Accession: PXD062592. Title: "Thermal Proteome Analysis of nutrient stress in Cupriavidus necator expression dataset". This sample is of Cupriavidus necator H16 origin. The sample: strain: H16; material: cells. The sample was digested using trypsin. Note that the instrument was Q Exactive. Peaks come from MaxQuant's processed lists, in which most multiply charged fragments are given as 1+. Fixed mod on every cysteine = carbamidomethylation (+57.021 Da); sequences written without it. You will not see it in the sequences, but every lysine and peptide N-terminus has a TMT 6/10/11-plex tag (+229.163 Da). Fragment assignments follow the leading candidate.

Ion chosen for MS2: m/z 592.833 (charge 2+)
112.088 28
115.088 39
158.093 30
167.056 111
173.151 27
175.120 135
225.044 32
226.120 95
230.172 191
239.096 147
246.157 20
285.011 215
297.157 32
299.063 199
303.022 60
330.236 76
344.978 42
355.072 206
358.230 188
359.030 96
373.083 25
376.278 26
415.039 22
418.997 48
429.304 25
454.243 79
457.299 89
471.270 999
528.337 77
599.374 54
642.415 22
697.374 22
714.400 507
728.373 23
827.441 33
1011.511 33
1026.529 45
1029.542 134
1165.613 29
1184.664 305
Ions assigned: 112.088: immonium R-NH3; 158.093: y1-NH3; 175.120: y1; 226.120: int. PQ; 230.172: whole tag; 246.157: y2; 297.157: int. PQA; 330.236: a1; 358.230: b1; 429.304: a2; 454.243: y4-NH3; 457.299: b2; 471.270: y4; 528.337: b3; 599.374: b4; 697.374: b5-NH3; 714.400: b5; 728.373: y7; 827.441: y8; 1184.664: precursor
Peptide call: QVAADPQAR
Conf.: confident
Mods: only the fixed ones
Chemical formula: C47[13C]4H86N15[15N]O16
Calculated monoisotopic mass: 1183.6512 Da
Intensity explained: 66%
Cleavages seen: 7 of 8
Protein: Cbb3-type cytochrome c oxidase subunit (ccoP, Q0K9A9)
Position in protein: 124-132
Protein's organism: Cupriavidus necator
Neutral mass: 1183.651 Da